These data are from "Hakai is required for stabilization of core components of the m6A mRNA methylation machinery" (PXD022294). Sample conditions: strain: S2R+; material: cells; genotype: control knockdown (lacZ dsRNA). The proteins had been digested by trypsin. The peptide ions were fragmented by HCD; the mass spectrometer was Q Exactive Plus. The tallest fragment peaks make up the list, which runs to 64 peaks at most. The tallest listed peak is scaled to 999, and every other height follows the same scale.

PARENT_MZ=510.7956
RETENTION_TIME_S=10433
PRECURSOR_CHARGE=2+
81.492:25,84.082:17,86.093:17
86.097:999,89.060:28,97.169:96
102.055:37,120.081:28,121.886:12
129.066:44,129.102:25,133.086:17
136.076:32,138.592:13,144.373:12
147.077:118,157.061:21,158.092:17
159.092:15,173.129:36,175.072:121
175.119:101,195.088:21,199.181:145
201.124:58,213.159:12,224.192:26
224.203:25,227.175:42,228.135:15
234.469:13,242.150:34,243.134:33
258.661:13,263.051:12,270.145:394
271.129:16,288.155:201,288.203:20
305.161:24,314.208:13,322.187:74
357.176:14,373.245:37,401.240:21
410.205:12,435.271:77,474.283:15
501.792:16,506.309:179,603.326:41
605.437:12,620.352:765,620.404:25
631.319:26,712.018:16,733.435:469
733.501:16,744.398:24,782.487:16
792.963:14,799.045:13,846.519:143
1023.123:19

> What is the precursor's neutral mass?
1019.577 Da, the result of (m/z minus 1.00728) times 2.

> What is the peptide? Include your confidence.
{"SSLINALFR": 0.99}

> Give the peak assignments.
86.097 imm(L/I)
120.081 imm(F)
147.077 a2
157.061 b2-H2O
158.092 y1-NH3
173.129 int(SL-CO)
175.072 b2
175.119 y1
199.181 int(LI-CO)
201.124 int(SL)
227.175 int(LI)
228.135 int(IN)
270.145 b3-H2O
288.155 b3
305.161 y2-NH3
314.208 int(SLI)
322.187 y2
373.245 a4
401.240 b4
435.271 y3
501.792 prec-H2O++
506.309 y4
603.326 y5-NH3
620.352 y5
733.435 y6
846.519 y7

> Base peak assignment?
m/z 86.097 is assigned as imm(L/I), that is, the immonium ion of leucine or isoleucine.

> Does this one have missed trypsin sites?
It has none.

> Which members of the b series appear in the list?
b2, b3 and b4.

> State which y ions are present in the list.
y1, y2, y3, y4, y5, y6 and y7.